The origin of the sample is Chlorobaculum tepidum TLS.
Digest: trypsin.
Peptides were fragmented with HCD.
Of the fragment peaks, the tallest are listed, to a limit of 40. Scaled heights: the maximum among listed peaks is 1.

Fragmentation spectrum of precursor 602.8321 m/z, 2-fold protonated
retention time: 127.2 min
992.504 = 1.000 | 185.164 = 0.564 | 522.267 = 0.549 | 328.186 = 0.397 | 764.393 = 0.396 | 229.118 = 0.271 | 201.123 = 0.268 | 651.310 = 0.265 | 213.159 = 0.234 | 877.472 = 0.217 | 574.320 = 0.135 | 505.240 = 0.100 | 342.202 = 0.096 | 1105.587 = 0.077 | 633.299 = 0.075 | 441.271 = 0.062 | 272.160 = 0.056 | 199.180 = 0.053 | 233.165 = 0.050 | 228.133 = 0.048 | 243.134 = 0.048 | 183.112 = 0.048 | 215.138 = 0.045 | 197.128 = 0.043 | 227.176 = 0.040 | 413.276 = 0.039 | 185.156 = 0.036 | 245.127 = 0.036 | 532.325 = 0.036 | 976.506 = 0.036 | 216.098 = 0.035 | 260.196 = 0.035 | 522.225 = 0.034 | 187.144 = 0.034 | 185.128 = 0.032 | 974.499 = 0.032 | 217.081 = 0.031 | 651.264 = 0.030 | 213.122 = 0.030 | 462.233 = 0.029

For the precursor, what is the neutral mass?
That works out to 1203.650 Da: (m/z − 1.00728) × 2.

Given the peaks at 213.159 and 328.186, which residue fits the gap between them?
For a gap of 115.027, the match is aspartate (D), with residue mass 115.027.

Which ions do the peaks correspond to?
y4 522.267
y5 651.310
y6 764.393
y7 877.472
y8 992.504
y9 1105.587
b2 213.159
b3 328.186
b4 441.271
y2-NH3 245.127
y4-NH3 505.240
y5-H2O 633.299
y8-H2O 974.499
a2 185.164
a4 413.276
LL-CO internal 199.180
ID-CO internal 201.123
LE-CO internal 215.138
LL internal 227.176
ID internal 229.118
LE internal 243.134
IDL internal 342.202

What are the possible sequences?
VIDLLEPYSR
Confidence: very strong, 99%
Runners-up: none

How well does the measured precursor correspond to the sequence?
The error is -0.2 ppm relative to the theoretical m/z of 602.8322.

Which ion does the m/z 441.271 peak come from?
The identity of the m/z 441.271 peak is b4: the first 4 residues (VIDL), charge 1+.

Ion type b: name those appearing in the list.
b2, b3 and b4.